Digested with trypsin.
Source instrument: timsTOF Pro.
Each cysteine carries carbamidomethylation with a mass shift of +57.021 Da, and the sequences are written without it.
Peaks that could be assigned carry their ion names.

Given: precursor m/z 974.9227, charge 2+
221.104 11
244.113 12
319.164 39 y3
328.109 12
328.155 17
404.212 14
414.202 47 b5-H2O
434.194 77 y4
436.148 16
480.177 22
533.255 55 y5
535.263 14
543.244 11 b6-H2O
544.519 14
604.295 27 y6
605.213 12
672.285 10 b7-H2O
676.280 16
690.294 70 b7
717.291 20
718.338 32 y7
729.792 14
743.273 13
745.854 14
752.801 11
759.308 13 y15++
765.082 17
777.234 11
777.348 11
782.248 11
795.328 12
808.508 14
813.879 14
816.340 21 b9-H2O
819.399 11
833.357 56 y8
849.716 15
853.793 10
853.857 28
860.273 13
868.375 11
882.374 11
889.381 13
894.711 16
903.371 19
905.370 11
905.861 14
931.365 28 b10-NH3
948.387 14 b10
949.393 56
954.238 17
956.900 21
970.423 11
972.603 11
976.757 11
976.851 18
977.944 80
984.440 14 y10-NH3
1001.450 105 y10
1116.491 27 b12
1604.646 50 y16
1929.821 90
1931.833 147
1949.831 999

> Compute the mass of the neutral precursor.
1947.831 Da, from (m/z − 1.00728) × 2.

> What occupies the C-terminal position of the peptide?
Lysine [K].

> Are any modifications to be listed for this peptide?
No, nothing to report.

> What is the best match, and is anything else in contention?
ATATSEESGNPADNAVDGDK
Estimated confidence: 0.99